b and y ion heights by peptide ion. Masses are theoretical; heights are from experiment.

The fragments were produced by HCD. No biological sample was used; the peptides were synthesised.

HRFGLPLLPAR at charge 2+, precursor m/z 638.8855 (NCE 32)
175.119 66 y1
294.167 38 b2
343.209 22 y3
354.701 10 b6²⁺
411.243 16 b7²⁺
441.236 4 b3
456.293 4 y4
467.785 11 b8²⁺
516.311 3 b9²⁺
570.356 21 y10²⁺
611.341 12 b5
666.430 37 y6
779.514 3 y7
821.478 13 b7
836.535 23 y8
934.562 57 b8
983.604 100 y9
1102.652 24 b10

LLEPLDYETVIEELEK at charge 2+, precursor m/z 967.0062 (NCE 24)
147.113 2 y1
227.175 23 b2
276.155 2 y2
356.218 14 b3
389.239 3 y3
453.271 2 b4
518.282 4 y4
566.355 2 b5
647.325 6 y5
681.382 3 b6
740.875 1 y12²⁺
760.409 9 y6
789.401 100 y13²⁺
844.445 3 b7
853.922 22 y14²⁺
859.477 4 y7
910.464 1 y15²⁺
960.525 10 y8
973.488 2 b8
1074.535 1 b9
1089.567 11 y9
1173.604 1 b10
1252.631 11 y10
1286.688 1 b11
1367.658 11 y11
1415.730 1 b12
1480.742 4 y12
1544.773 1 b13
1577.795 38 y13
1706.837 5 y14

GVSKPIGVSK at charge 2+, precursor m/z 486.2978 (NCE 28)
147.113 11 y1
157.097 15 b2
234.145 24 y2
244.129 5 b3
300.689 2 y6²⁺
333.213 2 y3
364.737 5 y7²⁺
372.224 3 b4
390.235 9 y4
408.253 33 y8²⁺
413.245 1 b9²⁺
457.787 5 y9²⁺
469.277 5 b5
503.319 3 y5
582.361 13 b6
600.372 100 y6
639.382 4 b7
728.466 10 y7
738.451 15 b8
815.499 49 y8
825.483 7 b9

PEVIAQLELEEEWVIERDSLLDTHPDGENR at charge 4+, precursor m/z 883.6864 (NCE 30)
175.119 18 y1
227.103 99 b2
289.162 13 y2
326.171 100 b3
344.156 5 y6²⁺
412.686 5 y7²⁺
439.255 23 b4
463.210 18 y8²⁺
475.226 44 y4
510.292 16 b5
638.351 9 b6
687.306 88 y6
812.887 8 y14²⁺
925.412 19 y8
927.770 13 y23³⁺
933.951 13 y16²⁺
965.465 14 y24³⁺
983.485 16 y17²⁺
1031.830 7 y26³⁺
1076.525 18 y18²⁺
1205.567 18 y20²⁺
1270.088 20 y21²⁺
1326.630 20 y22²⁺
1391.152 17 y23²⁺
1447.694 15 y24²⁺

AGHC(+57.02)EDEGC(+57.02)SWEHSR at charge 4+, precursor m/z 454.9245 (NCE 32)
129.066 9 b2
175.119 21 y1
200.109 8 y3²⁺
262.151 47 y2
264.630 4 y4²⁺
266.125 27 b3
267.793 1 y6³⁺
278.103 8 b5²⁺
321.136 6 y7³⁺
335.616 21 b6²⁺
340.143 3 y8³⁺
357.670 22 y5²⁺
399.210 88 y3
400.137 4 b7²⁺
401.186 58 y6²⁺
426.155 17 b4
428.648 2 b8²⁺
481.201 30 y7²⁺
508.663 1 b9²⁺
509.712 58 y8²⁺
528.253 100 y4
555.198 26 b5
563.544 2 y13³⁺
574.233 10 y9²⁺
582.551 4 y14³⁺
631.746 4 y10²⁺
670.225 43 b6
714.332 55 y5
776.283 2 y12²⁺
799.268 3 b7
801.364 67 y6
856.289 4 b8
961.394 4 y7
1018.416 4 y8

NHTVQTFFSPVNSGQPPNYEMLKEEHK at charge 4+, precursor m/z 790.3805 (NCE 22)
147.113 2 y1
252.109 3 b2
341.169 2 b6²⁺
414.704 11 b7²⁺
452.225 3 b4
488.238 15 b8²⁺
505.582 4 y12³⁺
531.754 25 b9²⁺
542.257 3 y4
580.280 16 b10²⁺
580.284 16 b5
629.814 7 b11²⁺
634.300 4 y16³⁺
681.331 15 b6
686.836 4 b12²⁺
699.674 98 y18³⁺
709.343 3 y11²⁺
728.685 33 y19³⁺
730.352 14 b13²⁺
757.869 100 y12²⁺
758.863 33 b14²⁺
821.898 4 y13²⁺
822.892 8 b15²⁺
828.400 25 b7
850.409 30 y14²⁺
893.925 27 y15²⁺
950.947 56 y16²⁺
975.468 27 b8
1000.481 16 y17²⁺
1049.007 58 y18²⁺
1062.500 48 b9
1092.523 22 y19²⁺
1166.057 9 y20²⁺
1258.621 7 b11
1514.731 5 y12

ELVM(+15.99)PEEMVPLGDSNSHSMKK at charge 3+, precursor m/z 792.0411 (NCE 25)
147.113 6 y1
243.134 11 b2
342.202 6 b3
489.238 7 b4
650.819 17 y12²⁺
765.874 5 y14²⁺
830.395 6 y15²⁺
943.443 100 y17²⁺
975.416 3 b8
1016.960 19 y18²⁺
1066.495 5 y19²⁺
1090.495 3 y10
1203.579 4 y11
1300.631 27 y12
1543.702 2 b14

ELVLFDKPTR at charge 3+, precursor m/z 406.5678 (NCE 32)
175.119 12 y1
187.113 2 y3²⁺
243.134 5 b2
251.161 15 y4²⁺
276.167 4 y2
308.674 17 y5²⁺
342.202 1 b3
373.219 100 y3
382.208 99 y6²⁺
438.751 69 y7²⁺
488.285 14 y8²⁺
501.314 66 y4
544.827 1 y9²⁺
616.341 57 y5
763.410 35 y6
876.494 5 y7
975.562 1 y8

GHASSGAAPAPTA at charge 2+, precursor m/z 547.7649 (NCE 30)
191.103 7 y2
195.088 7 b2
266.125 4 b3
288.155 100 y3
320.146 2 b8²⁺
353.157 3 b4
359.193 3 y4
368.672 12 b9²⁺
404.191 4 b10²⁺
452.717 5 b11²⁺
456.245 18 y5
527.282 3 y6
568.247 16 b7
639.284 56 b8
736.337 4 b9
807.374 72 b10

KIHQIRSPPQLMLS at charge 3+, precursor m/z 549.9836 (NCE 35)
106.050 19 y1
110.071 13 immonium H
219.134 19 y2
242.186 2 b2
350.174 1 y3
379.245 3 b3
480.791 7 b8²⁺
507.304 1 b4
529.317 23 b9²⁺
593.346 100 b10²⁺
620.388 1 b5
649.888 85 b11²⁺
715.408 25 b12²⁺
771.951 1 b13²⁺
776.489 2 b6
863.521 1 b7
1185.685 3 b10
1298.769 1 b11